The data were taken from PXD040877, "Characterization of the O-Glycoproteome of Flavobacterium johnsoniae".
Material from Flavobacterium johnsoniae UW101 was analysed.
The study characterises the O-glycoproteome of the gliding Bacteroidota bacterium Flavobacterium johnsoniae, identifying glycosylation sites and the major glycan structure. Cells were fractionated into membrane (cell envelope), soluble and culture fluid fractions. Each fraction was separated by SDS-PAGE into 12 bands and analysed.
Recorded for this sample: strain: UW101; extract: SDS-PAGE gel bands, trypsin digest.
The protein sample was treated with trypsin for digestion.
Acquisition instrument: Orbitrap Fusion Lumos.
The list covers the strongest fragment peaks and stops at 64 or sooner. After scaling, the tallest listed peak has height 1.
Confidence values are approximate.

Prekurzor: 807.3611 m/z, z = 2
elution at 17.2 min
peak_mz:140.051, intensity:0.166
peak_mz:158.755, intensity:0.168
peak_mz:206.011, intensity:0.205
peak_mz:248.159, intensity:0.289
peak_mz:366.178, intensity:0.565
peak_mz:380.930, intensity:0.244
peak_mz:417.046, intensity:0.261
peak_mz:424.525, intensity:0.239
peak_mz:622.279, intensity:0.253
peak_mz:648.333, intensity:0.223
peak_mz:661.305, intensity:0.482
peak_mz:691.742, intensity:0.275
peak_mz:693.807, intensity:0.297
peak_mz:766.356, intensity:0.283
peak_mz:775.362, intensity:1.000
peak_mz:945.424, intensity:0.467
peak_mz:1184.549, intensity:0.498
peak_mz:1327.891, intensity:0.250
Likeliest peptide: DIHGM(ox)VHC(cam)SGGAQTK, 90%
Chemical formula: C64H104N22O23S2
Theoretical neutral mass: 1612.7086 Da
Error: -0.6 ppm
Intensity explained: 49%
Bond coverage: 4 of 14
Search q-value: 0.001
Protein: Phosphoribosylformylglycinamidine cyclo-ligase (Fjoh_2353, A5FHD4)
Position in protein: 284-298
Species: Flavobacterium johnsoniae
Assignments: 248.159 y2, 366.178 b3, 648.333 y7, 775.362 precursor-CH4SO^2+, 945.424 y9, 1184.549 y12-CH4SO